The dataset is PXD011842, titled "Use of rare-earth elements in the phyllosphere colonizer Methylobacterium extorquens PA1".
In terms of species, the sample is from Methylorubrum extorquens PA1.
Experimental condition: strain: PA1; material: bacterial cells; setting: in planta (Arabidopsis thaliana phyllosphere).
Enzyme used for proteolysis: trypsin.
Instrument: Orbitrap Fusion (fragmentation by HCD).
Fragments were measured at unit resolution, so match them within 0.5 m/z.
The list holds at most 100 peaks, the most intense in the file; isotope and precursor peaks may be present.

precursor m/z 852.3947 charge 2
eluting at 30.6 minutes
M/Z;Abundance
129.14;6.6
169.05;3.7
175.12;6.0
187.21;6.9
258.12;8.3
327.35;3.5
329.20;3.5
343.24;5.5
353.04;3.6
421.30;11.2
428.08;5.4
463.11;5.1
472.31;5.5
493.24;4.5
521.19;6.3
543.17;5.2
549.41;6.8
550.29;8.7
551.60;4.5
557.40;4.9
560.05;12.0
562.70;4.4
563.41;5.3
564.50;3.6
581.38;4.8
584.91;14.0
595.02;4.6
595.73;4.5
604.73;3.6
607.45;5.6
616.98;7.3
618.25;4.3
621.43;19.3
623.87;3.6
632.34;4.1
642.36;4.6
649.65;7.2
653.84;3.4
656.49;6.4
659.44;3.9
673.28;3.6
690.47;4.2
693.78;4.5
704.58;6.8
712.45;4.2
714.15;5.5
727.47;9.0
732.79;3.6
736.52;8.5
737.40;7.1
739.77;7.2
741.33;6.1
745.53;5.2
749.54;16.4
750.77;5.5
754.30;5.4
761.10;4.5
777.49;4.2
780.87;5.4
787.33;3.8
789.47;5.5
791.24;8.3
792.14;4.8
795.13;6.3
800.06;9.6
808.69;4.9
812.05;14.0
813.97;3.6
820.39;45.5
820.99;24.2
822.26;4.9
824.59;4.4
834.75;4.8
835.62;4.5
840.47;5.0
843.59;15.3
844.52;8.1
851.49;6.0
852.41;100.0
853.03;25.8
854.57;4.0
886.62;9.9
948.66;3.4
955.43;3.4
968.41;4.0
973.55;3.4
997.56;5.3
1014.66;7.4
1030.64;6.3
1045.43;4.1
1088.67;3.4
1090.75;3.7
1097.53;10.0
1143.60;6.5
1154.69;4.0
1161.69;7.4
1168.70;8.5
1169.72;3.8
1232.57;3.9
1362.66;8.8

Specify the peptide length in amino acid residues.
A total of 14 residues.

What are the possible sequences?
1. DVQEAM(+15.99)QHQAEFVR (99%)

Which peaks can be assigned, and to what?
175.12 = y1, 421.30 = y3, 550.29 = y4, 621.43 = y5, 749.54 = y6, 886.62 = y7, 1014.66 = y8, 1161.69 = y9, 581.38 = y9^2+, 1232.57 = y10, 616.98 = y10^2+, 745.53 = y12^2+, 795.13 = y13^2+, 343.24 = b3, 472.31 = b4, 690.47 = b6, 955.43 = b8, 1154.69 = b10, 673.28 = b6-NH3, 187.21 = a2, 843.59 = parent-H2O^2+

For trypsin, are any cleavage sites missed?
The peptide contains none.

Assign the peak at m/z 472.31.
m/z 472.31 is labelled b4, which refers to the first 4 residues (DVQE), charge 1+.

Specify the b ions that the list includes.
b3, b4, b6, b8 and b10.

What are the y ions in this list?
y1, y3, y4, y5, y6, y7, y8, y9, y10, y12 and y13.